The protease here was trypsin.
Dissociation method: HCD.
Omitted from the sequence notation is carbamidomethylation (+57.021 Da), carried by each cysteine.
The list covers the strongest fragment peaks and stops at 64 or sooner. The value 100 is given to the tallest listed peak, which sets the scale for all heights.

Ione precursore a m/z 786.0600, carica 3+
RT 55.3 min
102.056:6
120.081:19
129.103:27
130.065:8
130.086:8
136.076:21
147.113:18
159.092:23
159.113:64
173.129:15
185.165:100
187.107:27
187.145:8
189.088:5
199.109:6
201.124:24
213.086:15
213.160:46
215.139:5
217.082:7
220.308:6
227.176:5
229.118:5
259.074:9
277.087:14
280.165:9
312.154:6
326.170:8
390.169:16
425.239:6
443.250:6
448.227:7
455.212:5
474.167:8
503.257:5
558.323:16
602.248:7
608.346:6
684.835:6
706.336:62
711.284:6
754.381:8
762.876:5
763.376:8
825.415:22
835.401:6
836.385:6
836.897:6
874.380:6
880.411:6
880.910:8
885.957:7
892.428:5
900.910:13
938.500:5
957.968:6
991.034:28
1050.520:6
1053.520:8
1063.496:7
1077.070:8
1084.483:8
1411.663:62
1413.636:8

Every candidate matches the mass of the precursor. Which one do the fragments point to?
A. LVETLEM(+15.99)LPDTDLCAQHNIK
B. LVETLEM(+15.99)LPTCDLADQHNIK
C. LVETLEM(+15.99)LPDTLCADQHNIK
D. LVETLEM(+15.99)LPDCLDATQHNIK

Choose B, LVETLEM(+15.99)LPTCDLADQHNIK. Matched b and y ions: 8 for A, 12 for B, 10 for C and 8 for D.

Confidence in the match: near certain
Assignments: [(147.113, "y1"), (754.381, "y6"), (825.415, "y7"), (938.500, "y8"), (1053.520, "y9"), (1411.663, "y12"), (706.336, "y12++"), (762.876, "y13++"), (836.385, "y14++"), (900.910, "y15++"), (213.160, "b2"), (443.250, "b4"), (129.103, "y1-H2O"), (130.086, "y1-NH3"), (1063.496, "y18-H2O++"), (425.239, "b4-H2O"), (185.165, "a2"), (187.145, "TL-CO internal"), (199.109, "PT internal"), (201.124, "VE-CO internal"), (215.139, "TL internal"), (229.118, "VE internal"), (259.074, "EM(+15.99)-H2O internal"), (277.087, "EM(+15.99) internal"), (390.169, "LEM(+15.99) internal"), (474.167, "PTCD internal"), (102.056, "Imm-E"), (763.376, "y13++ isotope")]